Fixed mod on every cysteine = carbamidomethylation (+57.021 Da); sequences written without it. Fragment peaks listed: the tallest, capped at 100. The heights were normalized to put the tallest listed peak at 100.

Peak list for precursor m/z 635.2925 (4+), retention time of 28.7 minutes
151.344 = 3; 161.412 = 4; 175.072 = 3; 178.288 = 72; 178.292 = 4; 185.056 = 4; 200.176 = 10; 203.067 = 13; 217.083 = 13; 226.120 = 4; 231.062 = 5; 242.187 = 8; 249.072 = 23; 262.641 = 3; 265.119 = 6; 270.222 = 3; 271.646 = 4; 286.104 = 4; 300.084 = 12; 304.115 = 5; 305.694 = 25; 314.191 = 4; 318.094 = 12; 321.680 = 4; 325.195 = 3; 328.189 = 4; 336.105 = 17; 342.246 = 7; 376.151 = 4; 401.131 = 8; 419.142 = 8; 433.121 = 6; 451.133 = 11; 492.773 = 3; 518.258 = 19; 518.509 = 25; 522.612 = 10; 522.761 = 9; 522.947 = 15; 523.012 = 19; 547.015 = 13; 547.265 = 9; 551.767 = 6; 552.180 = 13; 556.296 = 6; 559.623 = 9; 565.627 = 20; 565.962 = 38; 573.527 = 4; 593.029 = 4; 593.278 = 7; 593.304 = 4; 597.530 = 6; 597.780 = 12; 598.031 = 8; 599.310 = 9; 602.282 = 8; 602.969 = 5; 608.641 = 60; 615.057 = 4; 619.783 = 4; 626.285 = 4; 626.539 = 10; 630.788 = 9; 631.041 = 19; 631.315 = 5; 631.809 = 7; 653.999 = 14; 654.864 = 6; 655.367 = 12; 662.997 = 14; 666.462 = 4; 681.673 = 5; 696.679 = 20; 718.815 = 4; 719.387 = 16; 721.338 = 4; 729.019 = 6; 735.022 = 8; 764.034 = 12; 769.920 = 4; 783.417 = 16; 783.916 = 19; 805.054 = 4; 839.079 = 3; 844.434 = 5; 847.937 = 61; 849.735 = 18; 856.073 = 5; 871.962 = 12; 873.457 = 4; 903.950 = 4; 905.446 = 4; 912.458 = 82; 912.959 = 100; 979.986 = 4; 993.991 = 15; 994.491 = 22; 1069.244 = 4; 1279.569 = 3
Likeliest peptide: no peptide assigned
Measured neutral mass: 2537.141 Da

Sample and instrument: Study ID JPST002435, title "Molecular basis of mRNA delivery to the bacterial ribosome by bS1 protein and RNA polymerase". Species of origin: Escherichia coli. Sample details: fraction: peptide SEC fraction 8. Digestion enzyme: trypsin. Spectra were acquired by HCD fragmentation; the instrument was Orbitrap Fusion Lumos.